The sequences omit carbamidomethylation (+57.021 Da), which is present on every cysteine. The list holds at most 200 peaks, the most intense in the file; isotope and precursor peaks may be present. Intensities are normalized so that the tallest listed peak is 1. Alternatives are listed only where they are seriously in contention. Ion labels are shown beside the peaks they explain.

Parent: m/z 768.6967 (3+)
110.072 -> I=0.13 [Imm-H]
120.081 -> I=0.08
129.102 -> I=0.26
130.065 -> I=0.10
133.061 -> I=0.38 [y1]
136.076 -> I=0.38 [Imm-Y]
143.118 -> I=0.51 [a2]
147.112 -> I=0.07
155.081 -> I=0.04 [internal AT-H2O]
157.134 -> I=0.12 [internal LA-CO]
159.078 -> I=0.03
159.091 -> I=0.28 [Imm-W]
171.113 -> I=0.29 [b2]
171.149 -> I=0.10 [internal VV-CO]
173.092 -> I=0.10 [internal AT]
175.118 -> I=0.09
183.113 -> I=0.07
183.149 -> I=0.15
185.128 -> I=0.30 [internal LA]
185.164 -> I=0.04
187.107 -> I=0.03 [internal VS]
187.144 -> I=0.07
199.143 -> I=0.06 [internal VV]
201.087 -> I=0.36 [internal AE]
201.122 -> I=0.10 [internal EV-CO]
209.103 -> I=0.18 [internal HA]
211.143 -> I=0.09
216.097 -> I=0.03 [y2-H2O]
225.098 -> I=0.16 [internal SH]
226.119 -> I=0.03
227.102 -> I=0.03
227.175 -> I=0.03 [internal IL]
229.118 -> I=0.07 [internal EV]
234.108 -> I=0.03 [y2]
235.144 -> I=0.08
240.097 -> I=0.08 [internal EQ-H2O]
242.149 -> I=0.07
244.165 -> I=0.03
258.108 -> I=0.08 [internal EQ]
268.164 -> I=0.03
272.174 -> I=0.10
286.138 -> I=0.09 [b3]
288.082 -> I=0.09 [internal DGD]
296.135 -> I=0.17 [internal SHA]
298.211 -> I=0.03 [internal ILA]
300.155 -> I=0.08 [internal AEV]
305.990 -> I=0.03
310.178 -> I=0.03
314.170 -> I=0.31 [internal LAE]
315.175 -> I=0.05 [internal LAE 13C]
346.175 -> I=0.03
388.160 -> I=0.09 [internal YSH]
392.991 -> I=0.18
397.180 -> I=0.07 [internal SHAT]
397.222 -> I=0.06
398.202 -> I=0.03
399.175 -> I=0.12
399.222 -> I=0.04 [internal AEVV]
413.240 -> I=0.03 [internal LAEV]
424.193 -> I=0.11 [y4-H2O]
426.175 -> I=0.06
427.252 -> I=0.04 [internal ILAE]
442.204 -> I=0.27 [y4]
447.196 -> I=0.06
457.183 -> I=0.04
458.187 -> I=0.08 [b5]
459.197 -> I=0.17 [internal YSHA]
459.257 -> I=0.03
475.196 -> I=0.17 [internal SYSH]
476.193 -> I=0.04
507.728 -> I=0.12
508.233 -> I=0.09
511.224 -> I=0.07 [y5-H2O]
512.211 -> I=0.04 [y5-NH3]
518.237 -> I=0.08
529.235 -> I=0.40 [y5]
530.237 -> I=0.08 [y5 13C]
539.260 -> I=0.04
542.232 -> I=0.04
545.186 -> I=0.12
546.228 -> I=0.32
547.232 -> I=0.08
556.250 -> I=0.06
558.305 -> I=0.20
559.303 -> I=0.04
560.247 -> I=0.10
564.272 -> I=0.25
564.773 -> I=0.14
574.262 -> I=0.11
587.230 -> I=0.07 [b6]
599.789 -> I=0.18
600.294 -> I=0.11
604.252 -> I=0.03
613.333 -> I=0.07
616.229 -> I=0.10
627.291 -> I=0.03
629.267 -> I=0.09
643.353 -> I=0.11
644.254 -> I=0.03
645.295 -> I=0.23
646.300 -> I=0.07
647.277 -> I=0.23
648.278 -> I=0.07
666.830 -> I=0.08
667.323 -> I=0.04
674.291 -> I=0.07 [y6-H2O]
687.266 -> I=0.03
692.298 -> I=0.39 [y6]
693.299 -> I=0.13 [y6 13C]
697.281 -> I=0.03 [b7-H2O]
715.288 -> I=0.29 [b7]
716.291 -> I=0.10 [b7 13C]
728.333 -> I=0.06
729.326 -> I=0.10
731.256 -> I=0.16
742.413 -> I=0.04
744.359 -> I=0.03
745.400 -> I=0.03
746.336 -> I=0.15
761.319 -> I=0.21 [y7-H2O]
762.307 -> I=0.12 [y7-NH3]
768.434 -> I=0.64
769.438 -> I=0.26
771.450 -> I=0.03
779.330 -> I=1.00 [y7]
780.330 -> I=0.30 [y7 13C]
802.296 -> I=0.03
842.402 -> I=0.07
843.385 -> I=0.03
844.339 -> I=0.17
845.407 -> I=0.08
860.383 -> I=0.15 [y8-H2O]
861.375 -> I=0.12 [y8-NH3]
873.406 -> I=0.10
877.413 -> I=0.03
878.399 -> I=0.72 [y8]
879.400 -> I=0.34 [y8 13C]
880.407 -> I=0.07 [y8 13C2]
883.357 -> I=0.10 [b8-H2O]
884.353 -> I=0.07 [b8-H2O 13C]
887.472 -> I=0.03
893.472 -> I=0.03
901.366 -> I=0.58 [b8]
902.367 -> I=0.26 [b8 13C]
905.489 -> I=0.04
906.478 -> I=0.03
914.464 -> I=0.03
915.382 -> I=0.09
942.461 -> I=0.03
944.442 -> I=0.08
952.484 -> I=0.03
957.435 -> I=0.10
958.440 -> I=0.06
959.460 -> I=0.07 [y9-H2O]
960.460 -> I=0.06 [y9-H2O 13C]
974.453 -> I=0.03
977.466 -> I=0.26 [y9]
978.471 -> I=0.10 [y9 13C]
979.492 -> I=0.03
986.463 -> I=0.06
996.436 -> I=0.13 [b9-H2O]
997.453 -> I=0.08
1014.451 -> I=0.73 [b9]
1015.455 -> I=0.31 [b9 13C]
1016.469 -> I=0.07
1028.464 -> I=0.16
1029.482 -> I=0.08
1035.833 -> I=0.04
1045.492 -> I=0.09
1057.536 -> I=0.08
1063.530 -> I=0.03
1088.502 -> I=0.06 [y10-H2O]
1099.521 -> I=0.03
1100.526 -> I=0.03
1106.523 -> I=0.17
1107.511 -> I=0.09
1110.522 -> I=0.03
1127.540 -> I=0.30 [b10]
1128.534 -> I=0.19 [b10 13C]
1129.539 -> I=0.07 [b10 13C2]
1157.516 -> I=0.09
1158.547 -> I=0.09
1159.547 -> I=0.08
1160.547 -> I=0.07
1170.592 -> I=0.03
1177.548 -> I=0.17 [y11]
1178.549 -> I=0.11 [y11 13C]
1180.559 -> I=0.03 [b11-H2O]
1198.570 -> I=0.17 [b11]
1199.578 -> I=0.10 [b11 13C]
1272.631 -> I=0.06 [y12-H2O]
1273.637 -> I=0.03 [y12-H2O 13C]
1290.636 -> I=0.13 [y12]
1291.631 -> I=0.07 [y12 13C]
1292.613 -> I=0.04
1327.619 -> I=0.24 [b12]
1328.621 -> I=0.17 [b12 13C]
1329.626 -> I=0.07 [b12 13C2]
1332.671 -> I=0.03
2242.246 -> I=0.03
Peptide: AVDGDEQWILAEVVSYSHATN - 99%
Precursor error: -1.0 ppm; Matched intensity: 61%; Species: Homo sapiens

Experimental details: The sample under study is from Homo sapiens. Fragmentation: HCD.